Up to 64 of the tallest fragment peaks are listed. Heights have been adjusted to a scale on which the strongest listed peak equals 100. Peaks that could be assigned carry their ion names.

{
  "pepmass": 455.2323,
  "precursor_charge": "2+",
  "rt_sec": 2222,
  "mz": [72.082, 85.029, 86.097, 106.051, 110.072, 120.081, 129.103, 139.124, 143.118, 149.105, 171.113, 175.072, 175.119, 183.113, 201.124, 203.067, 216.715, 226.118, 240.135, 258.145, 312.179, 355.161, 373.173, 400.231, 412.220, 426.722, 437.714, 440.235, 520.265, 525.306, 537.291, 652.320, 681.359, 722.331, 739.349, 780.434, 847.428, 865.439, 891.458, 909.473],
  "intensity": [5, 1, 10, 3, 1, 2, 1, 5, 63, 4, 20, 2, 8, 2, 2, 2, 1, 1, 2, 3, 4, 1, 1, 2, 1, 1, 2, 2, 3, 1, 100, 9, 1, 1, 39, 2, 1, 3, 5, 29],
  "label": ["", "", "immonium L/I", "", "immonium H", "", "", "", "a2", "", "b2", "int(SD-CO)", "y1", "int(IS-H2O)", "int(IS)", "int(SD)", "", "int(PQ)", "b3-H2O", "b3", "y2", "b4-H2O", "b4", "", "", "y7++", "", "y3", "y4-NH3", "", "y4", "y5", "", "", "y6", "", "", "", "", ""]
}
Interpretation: GISDPQHR (almost certain, 99%)
Modified residues: none
Calculated monoisotopic mass: 908.4464 Da
Share of listed intensity explained: 80%
Bonds covered: 7 of 7
Source protein: Ankyrin repeat and SAM domain-containing protein 1A (ANKS1A, Q92625)
Position in protein: 742-749
Taxon: Homo sapiens
Observed mass: 908.450 Da
Residues whose order the peaks leave open: none

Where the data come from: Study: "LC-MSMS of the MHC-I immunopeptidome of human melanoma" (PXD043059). The biological material was derived from Homo sapiens. Recorded for this sample: extract: MHC class I immunoprecipitated peptides. The analysis was done without digesting the sample with a protease. The instrument in this experiment was orbitrap.